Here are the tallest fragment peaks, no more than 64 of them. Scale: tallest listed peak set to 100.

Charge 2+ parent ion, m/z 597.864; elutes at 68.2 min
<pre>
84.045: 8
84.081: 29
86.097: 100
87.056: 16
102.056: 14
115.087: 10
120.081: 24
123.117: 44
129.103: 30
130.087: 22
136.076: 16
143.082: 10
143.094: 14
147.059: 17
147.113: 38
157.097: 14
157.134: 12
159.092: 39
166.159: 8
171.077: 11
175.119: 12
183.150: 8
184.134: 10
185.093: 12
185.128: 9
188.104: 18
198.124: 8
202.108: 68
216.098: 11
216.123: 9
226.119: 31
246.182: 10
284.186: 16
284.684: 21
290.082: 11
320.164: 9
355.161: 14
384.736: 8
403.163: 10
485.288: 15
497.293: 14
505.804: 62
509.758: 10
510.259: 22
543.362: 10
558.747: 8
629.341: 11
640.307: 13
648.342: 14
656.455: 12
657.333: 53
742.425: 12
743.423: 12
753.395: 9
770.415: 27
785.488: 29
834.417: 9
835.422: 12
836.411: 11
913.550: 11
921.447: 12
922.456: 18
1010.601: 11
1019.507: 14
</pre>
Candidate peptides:
- IAPQELALLAR (confidence 99%)
Molecular formula: C54H95N15O15 | Bonds covered: 5 of 10 | Source protein: Phospholipase A-2-activating protein (Esi_0088_0027, D7G8A6) | Species: Ectocarpus siliculosus | Precursor neutral mass: 1193.713 Da | Order not shown by the fragments: I1-A2, E5-L6, A7-A10
Peak identities:
- imm. L/I, 86.097
- y9^2, 505.804
- y7, 785.488
- internal PQE, 355.161
- imm. E, 102.056
- y9-NH3^2, 497.293
- a2, 157.134
- y1, 175.119
- y8, 913.550
- y9, 1010.601
- y5, 543.362
- b2, 185.128
- y7-NH3^2, 384.736
- imm. E-H2O, 84.045

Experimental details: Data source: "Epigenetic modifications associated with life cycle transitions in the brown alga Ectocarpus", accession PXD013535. Species of origin: Ectocarpus siliculosus. Experimental condition: strain: Ec32; material: histones from isolated nuclei; extract: acid-extracted histones, SDS-PAGE gel band, protease digest. Digestion of the proteins employed trypsin. Spectra from Q Exactive HF-X, fragmentation method HCD.